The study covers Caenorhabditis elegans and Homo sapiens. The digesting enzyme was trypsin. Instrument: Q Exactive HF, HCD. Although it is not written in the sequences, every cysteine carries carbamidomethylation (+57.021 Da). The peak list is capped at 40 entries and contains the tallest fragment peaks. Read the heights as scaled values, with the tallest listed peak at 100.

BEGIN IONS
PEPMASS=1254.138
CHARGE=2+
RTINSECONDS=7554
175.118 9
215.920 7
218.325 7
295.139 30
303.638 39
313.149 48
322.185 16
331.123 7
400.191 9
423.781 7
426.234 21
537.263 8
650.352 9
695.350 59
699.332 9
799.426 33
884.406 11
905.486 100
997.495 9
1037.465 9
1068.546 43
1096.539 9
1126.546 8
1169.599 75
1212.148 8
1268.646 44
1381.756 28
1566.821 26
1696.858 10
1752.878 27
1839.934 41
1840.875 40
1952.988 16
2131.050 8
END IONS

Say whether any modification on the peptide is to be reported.
No, none to report.

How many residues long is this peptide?
22 residues in total.

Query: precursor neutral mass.
2506.261 Da, which is the difference m/z − 1.00728 multiplied by 2.

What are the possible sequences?
ELPSQLSGEGQLVTYPLPFEFR (secure)

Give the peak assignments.
- 905.486: y7
- 1169.599: y9
- 695.350: y5
- 313.149: int(PSQ)
- 1268.646: y10
- 1068.546: y8
- 1839.934: y16
- 295.139: int(PSQ-18)
- 1381.756: y11
- 1752.878: y15
- 1566.821: y13
- 426.234: int(LPSQ)
- 1952.988: y17
- 322.185: y2
- 175.118: y1
- 650.352: b6-18
- 537.263: b5-18
- 1126.546: b11
- 331.123: int(SGEG)